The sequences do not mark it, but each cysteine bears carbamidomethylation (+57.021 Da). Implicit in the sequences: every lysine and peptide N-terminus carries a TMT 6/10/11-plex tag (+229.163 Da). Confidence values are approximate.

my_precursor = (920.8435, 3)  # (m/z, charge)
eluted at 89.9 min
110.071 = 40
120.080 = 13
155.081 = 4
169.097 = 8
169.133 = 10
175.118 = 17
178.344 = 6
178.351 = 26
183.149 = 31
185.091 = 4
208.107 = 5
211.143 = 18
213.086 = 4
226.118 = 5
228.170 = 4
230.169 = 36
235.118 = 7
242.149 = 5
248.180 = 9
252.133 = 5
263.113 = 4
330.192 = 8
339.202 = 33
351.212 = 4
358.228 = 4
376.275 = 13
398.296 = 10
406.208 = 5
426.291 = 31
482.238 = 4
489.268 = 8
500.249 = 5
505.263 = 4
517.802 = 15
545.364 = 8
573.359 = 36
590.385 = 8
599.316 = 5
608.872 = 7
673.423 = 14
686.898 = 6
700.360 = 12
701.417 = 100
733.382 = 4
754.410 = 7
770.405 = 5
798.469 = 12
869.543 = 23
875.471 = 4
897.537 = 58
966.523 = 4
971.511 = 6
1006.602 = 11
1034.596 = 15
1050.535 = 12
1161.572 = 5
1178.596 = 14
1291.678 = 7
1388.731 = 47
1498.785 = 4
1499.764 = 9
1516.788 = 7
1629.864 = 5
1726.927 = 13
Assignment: PVFQPVHPIQPIQMPAFTTVQR, 99%
Mods: only the fixed ones; Elemental formula: C126[13C]4H203N32[15N]O31S; Precursor mass error: -2.2 ppm
Peak labels: imm H (110.07), imm F (120.08), internal PA (169.10), y1 (175.12), internal PI-CO (183.15), internal PI (211.14), internal QP (226.12), whole tag (230.17), internal HP (235.12), internal IQ (242.15), internal PIQ (339.20), a2 (398.30), b2 (426.29), b7^2+ (517.80), a3 (545.36), b3 (573.36), a4 (673.42), b10^2+ (686.90), b4 (701.42), b5 (798.47), a6 (869.54), b6 (897.54), a7 (1006.60), b7 (1034.60), y9 (1050.54), y10-NH3 (1161.57), y10 (1178.60), y11 (1291.68), y12 (1388.73), y13-H2O (1498.79), y13-NH3 (1499.76), y13 (1516.79), y14 (1629.86), y15 (1726.93)

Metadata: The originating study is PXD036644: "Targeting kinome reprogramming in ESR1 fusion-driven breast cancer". The study covers Homo sapiens and Mus musculus. Recorded for this sample: material: patient-derived xenograft tumor; clinical group: ER-positive breast cancer; fraction: 04. Enzyme: trypsin. Acquisition details: instrument LTQ Orbitrap, fragmentation HCD.